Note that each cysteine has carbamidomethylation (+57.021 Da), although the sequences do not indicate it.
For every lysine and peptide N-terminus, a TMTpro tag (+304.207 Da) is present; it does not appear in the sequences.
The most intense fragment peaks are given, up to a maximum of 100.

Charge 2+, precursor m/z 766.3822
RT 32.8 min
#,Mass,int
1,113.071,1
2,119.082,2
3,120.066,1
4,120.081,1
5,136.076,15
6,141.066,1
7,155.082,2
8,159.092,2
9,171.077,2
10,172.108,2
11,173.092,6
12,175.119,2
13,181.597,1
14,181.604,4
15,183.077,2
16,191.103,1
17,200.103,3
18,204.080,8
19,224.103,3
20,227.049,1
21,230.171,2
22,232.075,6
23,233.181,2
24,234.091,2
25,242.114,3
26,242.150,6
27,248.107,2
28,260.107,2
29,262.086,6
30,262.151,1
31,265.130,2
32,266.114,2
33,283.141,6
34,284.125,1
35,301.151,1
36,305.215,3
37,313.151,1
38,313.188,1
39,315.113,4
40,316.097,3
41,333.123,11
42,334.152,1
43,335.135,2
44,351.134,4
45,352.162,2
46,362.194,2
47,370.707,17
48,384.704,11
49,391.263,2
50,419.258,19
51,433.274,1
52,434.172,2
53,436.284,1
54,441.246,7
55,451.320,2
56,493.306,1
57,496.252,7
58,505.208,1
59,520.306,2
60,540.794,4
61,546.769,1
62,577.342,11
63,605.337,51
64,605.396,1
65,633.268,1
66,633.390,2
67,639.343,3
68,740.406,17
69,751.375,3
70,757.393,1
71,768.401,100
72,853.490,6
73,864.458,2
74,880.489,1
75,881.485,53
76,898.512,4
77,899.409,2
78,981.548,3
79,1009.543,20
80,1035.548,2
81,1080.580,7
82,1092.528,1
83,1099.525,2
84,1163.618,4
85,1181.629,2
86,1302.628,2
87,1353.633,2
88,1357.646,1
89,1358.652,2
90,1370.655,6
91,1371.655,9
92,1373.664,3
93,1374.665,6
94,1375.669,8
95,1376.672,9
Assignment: NWYIQATCAT (confidence 99%)
Modifications: only the fixed ones
Elemental formula: C62[13C]7H103N15[15N]2O20S
Calculated mass: 1530.7462 Da
Error: +2.4 ppm
Explained intensity: 69%
Bond coverage: 9 of 9
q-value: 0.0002
Observed mass: 1530.750 Da
Peptide ends: one end was not made by the enzyme
Fragment annotation:
* 120.066 = y1 +T
* 191.103 = y2 +A
* 351.134 = y3 +C
* 419.258 = b1 +N
* 605.337 = b2 +W
* 768.401 = b3 +Y
* 881.485 = b4 +I
* 1009.543 = b5 +Q
* 1080.580 = b6 +A
* 1181.629 = b7 +T
* 173.092 = y2-H2O
* 333.123 = y3-H2O
* 434.172 = y4-H2O
* 505.208 = y5-H2O
* 633.268 = y6-H2O
* 751.375 = b3-NH3
* 864.458 = b4-NH3
* 1163.618 = b7-H2O
* 391.263 = a1
* 577.342 = a2
* 740.406 = a3
* 853.490 = a4
* 981.548 = a5
* 172.108 = internal QA-CO
* 200.103 = internal QA
* 204.080 = internal CA-CO
* 232.075 = internal CA
* 234.091 = internal TC-CO
* 242.150 = internal IQ
* 262.086 = internal TC
* 283.141 = internal QAT-H2O
* 301.151 = internal QAT
* 313.188 = internal IQA
* 136.076 = imm Y
* 159.092 = imm W
* 305.215 = whole tag

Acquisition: The sample derives from Mus musculus. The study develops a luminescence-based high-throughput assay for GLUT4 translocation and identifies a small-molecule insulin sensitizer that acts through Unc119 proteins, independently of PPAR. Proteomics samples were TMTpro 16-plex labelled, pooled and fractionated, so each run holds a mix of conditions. Proteins were subjected to digestion with trypsin. Data were collected with HCD fragmentation on Orbitrap Eclipse.